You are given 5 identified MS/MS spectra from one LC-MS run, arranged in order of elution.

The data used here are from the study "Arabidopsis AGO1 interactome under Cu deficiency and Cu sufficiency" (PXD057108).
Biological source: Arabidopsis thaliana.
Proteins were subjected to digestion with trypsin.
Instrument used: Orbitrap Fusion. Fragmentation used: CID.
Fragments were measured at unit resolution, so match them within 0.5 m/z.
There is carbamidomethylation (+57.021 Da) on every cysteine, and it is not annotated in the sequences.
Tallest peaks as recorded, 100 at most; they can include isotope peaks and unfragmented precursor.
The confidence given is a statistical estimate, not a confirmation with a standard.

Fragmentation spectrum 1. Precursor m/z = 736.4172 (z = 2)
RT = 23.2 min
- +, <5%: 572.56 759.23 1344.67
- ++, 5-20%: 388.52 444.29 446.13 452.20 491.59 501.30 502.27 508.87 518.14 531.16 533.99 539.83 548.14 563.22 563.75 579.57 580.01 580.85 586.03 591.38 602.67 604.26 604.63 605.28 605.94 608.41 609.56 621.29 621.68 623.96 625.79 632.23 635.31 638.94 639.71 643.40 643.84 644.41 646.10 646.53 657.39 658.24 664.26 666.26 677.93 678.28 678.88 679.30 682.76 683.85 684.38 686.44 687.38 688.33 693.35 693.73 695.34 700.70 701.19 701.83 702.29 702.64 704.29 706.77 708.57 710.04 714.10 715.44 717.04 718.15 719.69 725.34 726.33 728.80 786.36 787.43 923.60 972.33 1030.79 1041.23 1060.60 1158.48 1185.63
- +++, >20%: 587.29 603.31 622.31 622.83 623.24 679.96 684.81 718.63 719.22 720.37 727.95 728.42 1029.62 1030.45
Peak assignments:
ion	m/z
y4	501.30
y10²⁺	579.57
y11²⁺	643.40
y6	657.39
b6	686.44
y7	786.36
y9	1029.62
Proposed peptide: VSKKNEEGVIVNR, probability 0.90
PTMs: none
Elemental formula: C62H110N20O21
Precursor mass error: +3.0 ppm
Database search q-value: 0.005

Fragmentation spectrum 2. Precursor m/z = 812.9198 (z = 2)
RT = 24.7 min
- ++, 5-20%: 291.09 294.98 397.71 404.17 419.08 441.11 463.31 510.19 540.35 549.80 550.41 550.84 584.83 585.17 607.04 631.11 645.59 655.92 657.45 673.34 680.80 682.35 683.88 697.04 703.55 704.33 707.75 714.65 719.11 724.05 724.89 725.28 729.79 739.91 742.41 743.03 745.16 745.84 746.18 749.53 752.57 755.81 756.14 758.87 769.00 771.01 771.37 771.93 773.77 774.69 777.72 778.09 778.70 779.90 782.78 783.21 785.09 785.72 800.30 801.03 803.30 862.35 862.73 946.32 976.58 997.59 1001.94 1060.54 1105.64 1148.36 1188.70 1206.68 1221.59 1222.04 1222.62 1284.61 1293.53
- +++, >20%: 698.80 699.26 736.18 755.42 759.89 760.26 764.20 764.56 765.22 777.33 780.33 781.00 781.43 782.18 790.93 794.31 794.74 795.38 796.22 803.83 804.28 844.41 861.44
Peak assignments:
ion	m/z
y3	404.17
b3	419.08
b6	764.56
prec-H2O²⁺	804.28
y7-NH3	844.41
y7	861.44
y7 M+1	862.35
b8-H2O	946.32
y8	976.58
y9-NH3	1060.54
y10-H2O	1188.70
y10	1206.68
b10	1221.59
Proposed peptide: VYRETDLSQEKTR, probability 0.90
PTMs: none
Elemental formula: C68H113N21O25
Precursor mass error: +2.1 ppm
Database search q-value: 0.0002

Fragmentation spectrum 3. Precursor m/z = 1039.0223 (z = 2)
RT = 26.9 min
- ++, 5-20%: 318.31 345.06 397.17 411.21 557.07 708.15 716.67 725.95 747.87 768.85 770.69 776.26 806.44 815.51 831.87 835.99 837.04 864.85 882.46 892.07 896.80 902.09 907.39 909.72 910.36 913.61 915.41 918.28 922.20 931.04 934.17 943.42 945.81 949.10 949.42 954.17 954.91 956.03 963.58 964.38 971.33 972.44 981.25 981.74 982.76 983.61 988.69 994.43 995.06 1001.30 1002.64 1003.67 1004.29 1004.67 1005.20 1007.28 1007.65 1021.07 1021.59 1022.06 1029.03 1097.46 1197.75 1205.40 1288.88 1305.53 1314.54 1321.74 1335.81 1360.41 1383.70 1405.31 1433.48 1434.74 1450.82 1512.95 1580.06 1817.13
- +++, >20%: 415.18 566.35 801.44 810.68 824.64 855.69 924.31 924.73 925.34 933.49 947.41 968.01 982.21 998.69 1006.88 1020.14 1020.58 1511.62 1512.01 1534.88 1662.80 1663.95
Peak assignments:
ion	m/z
y3	318.31
y4-H2O	397.17
y4	415.18
b5	566.35
b8	947.41
y17²⁺	982.21
y9	1001.30
b10	1205.40
y13	1511.62
b13	1534.88
b14	1662.80
Proposed peptide: LVHTDPQREEEVTQPGNK, probability 0.99
PTMs: none
Elemental formula: C87H141N27O32
Precursor mass error: +3.1 ppm
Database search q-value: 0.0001

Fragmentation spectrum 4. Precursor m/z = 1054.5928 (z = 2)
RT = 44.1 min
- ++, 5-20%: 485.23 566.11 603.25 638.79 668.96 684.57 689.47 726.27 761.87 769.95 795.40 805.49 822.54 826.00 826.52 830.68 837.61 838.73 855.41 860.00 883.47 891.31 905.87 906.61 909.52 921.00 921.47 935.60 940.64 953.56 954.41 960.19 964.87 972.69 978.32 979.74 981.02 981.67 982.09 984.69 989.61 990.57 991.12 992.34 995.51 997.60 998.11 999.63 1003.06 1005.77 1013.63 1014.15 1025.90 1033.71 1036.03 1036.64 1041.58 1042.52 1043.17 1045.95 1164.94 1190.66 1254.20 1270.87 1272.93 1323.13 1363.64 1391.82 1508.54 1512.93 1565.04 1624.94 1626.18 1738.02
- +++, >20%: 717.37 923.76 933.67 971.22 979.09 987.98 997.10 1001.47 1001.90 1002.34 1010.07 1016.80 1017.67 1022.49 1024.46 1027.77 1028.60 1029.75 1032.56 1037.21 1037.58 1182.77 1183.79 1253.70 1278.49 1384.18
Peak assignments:
ion	m/z
y6	717.37
b6	726.27
y7	830.68
b7	855.41
y8-H2O	883.47
b8-NH3	909.52
y17²⁺	933.67
y18²⁺	997.60
y11	1182.77
y11 M+1	1183.79
b11-NH3	1190.66
y12	1253.70
b12	1278.49
b13	1391.82
y15	1624.94
y16	1738.02
Proposed peptide: NQKLLEEAPSPALTAELRK, probability 0.99
PTMs: none
Elemental formula: C92H158N26O30
Precursor mass error: +3.5 ppm
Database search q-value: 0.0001

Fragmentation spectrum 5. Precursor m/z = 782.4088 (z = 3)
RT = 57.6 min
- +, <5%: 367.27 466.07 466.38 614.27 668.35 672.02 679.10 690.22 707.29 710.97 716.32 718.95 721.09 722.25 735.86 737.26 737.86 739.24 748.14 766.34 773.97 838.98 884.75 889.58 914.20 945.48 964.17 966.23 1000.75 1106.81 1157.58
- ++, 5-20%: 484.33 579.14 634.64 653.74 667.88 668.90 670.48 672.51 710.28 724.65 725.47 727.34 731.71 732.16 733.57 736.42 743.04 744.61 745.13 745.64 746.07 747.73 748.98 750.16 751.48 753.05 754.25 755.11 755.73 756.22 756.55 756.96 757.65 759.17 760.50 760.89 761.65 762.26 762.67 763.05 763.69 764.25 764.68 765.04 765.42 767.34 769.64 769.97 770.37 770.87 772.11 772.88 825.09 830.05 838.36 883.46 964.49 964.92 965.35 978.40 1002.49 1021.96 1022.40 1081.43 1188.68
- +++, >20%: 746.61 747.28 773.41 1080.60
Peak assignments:
ion	m/z
y7	670.48
b12²⁺	732.16
y14²⁺	764.25
y8-NH3	767.34
y9	883.46
b8	889.58
y18²⁺	978.40
b9	1002.49
y11	1157.58
b10	1188.68
Proposed peptide: LYIGKNEALWNCVNPLGANAK, probability 0.90
PTMs: only the fixed ones
Elemental formula: C105H165N29O30S
Precursor mass error: +2.0 ppm
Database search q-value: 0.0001